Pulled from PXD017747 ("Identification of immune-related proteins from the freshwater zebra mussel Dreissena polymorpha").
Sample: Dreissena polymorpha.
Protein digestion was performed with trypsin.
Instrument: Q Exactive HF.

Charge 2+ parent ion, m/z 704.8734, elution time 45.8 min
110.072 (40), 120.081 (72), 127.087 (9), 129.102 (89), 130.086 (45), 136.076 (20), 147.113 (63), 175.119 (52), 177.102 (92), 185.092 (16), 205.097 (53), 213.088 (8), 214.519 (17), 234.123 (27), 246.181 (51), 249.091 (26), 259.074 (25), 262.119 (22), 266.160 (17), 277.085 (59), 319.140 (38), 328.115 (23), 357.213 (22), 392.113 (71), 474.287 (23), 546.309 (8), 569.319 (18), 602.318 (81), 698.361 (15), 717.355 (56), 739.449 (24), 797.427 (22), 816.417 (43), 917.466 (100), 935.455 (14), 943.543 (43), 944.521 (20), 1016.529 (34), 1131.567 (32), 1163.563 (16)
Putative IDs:
  GFNFGFHKVEVK	0.99
Mods: none | Precursor error: +1.7 ppm | Backbone bonds with an ion: 7 of 11 | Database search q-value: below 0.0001 | From protein: Voltage-dependent anion-selective channel protein 2 (DPMN_181893, A0A9D4DEK2) | Protein positions: 20-31 | Order not fixed by the main ion series: G1-F2, G5-F6, H7-K8, V9-E10
Fragment annotation: 110.072: imm. H, 120.081: imm. F, 129.102: y1-H2O, 130.086: y1-NH3, 147.113: y1, 177.102: a2, 205.097: b2, 234.123: int FN-CO, 246.181: y2, 262.119: int FN, 266.160: int HK, 319.140: b3, 357.213: y3-H2O, 474.287: y4, 739.449: y6, 935.455: b8, 943.543: y8, 1163.563: b10
Likely interfering peptide: M(ox)EDVTVDGALADR, charge 2, m/z 704.32; its peaks: 175.119: y1, 277.085: b2, 392.113: b3, 717.355: y7, 816.417: y8, 917.466: y9, 1131.567: y11